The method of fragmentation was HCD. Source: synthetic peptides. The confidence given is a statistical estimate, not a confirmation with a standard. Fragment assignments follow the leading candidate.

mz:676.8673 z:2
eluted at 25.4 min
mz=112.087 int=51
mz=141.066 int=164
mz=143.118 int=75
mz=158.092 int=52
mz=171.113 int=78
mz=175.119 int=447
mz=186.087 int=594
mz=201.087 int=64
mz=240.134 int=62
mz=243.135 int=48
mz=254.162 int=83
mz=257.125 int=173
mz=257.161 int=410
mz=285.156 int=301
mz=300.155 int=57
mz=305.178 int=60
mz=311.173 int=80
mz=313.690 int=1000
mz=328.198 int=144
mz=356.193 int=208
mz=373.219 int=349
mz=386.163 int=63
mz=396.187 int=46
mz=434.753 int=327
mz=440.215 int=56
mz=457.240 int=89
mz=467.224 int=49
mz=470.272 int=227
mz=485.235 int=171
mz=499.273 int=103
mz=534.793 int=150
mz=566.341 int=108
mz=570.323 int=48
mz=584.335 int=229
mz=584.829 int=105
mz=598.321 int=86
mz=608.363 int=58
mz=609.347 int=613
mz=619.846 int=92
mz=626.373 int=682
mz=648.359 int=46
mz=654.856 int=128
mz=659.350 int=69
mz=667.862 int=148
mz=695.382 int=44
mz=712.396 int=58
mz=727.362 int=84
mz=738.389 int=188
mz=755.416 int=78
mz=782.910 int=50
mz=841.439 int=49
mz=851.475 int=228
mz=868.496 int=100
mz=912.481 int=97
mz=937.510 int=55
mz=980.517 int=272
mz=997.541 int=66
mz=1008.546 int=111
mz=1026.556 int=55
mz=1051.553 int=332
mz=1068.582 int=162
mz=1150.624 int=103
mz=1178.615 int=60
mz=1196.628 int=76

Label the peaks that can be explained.
175.119: y1 +R
373.219: y3 +PT
626.373: y5 +PR
755.416: y6 +E
868.496: y7 +L
434.753: y7(2+)
997.541: y8 +E
499.273: y8(2+)
1068.582: y9 +A
534.793: y9(2+)
619.846: y11(2+) +AV
648.359: y12(2+) +G
186.087: b3 +GGA
285.156: b4 +V
356.193: b5 +A
485.235: b6 +E
598.321: b7 +L
727.362: b8 +E
980.517: b10 +PR
1178.615: b12 +PT
608.363: y5-H2O
609.347: y5-NH3
738.389: y6-NH3
851.475: y7-NH3
1051.553: y9-NH3
1150.624: y10-NH3
467.224: b6-H2O
158.092: a3
257.161: a4
328.198: a5
457.240: a6
570.323: a7
667.862: precursor-H2O(2+)
143.118: int. AV-CO
171.113: int. AV
201.087: int. AE
243.135: int. EL
254.162: int. PR
300.155: int. VAE
112.087: R-NH3 immonium

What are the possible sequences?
{"GGAVAELEPRPTR": "99%"}